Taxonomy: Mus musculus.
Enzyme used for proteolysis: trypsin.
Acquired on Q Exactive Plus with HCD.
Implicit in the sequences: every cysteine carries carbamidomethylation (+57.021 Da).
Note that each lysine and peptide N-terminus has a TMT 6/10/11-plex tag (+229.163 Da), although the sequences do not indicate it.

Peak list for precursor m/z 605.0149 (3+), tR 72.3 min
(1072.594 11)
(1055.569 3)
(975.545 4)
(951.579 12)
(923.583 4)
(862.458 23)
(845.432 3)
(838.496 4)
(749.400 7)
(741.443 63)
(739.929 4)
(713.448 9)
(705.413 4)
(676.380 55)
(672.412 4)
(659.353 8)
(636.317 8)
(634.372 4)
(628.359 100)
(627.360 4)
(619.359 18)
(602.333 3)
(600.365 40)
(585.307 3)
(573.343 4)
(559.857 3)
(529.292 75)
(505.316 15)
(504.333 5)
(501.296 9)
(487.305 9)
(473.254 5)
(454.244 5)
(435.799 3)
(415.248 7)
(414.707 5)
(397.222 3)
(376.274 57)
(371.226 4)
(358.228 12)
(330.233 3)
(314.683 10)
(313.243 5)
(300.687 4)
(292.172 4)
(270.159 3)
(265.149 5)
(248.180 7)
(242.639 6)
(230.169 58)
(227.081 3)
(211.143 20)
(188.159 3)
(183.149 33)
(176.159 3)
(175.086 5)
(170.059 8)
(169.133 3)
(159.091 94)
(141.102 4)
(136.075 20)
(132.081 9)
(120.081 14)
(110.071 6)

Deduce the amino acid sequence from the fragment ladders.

Given a precursor m/z of 605.0149 and a charge of 3+, the neutral mass equals 1812.023 Da.

Beginning at water plus a proton (19.018), read the y ions from the C-terminus:
y1 376.274: +357.256 = K(+229.16)
y2 505.316: +129.042 = E
y3 619.359: +114.043 = N
y4 676.380: +57.021 = G
y5 862.458: +186.078 = W
y6 975.545: +113.087 = L/I
y7 1072.594: +97.049 = P
Intact peptide (MH+) less the final y ion: 740.44 = an unresolved gap

b-ion series, N-terminus onward, starting at 1.007 (a proton):
b1 358.228: +357.221 = Q with the terminal +229.16
b2 415.248: +57.020 = G
b3 529.292: +114.044 = N
b4 628.359: +99.067 = V
b5 741.443: +113.084 = L/I
b6 838.496: +97.053 = P
b7 951.579: +113.083 = L/I

The peptide assignment is QGNVLPLWGNEK, for which the calculated mass is 1812.030 Da. These steps cannot tell L from I.

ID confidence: 0.99
Peaks accounted for:
* 159.091 = imm. W
* 183.149 = int. LP-CO
* 211.143 = int. LP
* 230.169 = tag ion
* 330.233 = a(1)
* 358.228 = b(1)
* 376.274 = y(1)
* 397.222 = int. PLW
* 415.248 = b(2)
* 454.244 = int. PLWG
* 487.305 = y(2)-H2O
* 501.296 = a(3)
* 505.316 = y(2)
* 529.292 = b(3)
* 600.365 = a(4)
* 602.333 = y(3)-NH3
* 619.359 = y(3)
* 628.359 = b(4)
* 659.353 = y(4)-NH3
* 676.380 = y(4)
* 713.448 = a(5)
* 741.443 = b(5)
* 838.496 = b(6)
* 845.432 = y(5)-NH3
* 862.458 = y(5)
* 923.583 = a(7)
* 951.579 = b(7)
* 975.545 = y(6)
* 1055.569 = y(7)-NH3
* 1072.594 = y(7)